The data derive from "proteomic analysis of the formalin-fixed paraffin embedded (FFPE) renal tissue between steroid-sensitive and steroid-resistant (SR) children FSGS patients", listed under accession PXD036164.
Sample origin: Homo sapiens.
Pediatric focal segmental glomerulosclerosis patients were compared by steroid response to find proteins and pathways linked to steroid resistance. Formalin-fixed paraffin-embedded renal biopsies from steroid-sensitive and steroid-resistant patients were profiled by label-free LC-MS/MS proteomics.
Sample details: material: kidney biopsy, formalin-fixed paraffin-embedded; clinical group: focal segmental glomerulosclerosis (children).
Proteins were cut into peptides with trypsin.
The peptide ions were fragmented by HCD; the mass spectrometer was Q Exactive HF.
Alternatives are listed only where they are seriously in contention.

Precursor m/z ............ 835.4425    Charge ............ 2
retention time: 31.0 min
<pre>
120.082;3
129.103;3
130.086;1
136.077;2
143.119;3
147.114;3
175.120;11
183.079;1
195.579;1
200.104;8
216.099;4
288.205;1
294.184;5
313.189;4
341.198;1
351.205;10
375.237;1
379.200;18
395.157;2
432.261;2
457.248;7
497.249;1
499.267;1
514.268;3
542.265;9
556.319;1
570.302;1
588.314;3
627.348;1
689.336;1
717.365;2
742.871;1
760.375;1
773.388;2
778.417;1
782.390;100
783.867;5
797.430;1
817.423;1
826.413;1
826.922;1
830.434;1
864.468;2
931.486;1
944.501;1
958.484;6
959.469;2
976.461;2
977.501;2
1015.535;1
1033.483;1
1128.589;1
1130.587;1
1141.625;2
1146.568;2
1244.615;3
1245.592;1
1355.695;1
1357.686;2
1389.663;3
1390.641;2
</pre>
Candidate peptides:
#1 AQIINDAFNLASAH(+57.02)K [tentative]
Observed mass: 1668.870 Da
Fragment ions:
<pre>
120.082;3 = immonium F
129.103;3 = y1-H2O
130.086;1 = y1-NH3
136.077;2 = unknown
143.119;3 = unknown
147.114;3 = y1
175.120;11 = unknown
183.079;1 = b2-NH3
195.579;1 = unknown
200.104;8 = b2
216.099;4 = unknown
288.205;1 = unknown
294.184;5 = unknown
313.189;4 = b3
341.198;1 = y2
351.205;10 = unknown
375.237;1 = unknown
379.200;18 = unknown
395.157;2 = unknown
432.261;2 = unknown
457.248;7 = unknown
497.249;1 = unknown
499.267;1 = y4
514.268;3 = unknown
542.265;9 = unknown
556.319;1 = unknown
570.302;1 = y5
588.314;3 = unknown
627.348;1 = unknown
689.336;1 = unknown
717.365;2 = unknown
742.871;1 = unknown
760.375;1 = unknown
773.388;2 = unknown
778.417;1 = unknown
782.390;100 = unknown
783.867;5 = unknown
797.430;1 = y7
817.423;1 = unknown
826.413;1 = unknown
826.922;1 = prec-NH3 2+
830.434;1 = unknown
864.468;2 = unknown
931.486;1 = unknown
944.501;1 = y8
958.484;6 = unknown
959.469;2 = unknown
976.461;2 = unknown
977.501;2 = unknown
1015.535;1 = y9
1033.483;1 = unknown
1128.589;1 = unknown
1130.587;1 = unknown
1141.625;2 = unknown
1146.568;2 = unknown
1244.615;3 = y11
1245.592;1 = unknown
1355.695;1 = unknown
1357.686;2 = y12
1389.663;3 = unknown
1390.641;2 = unknown
</pre>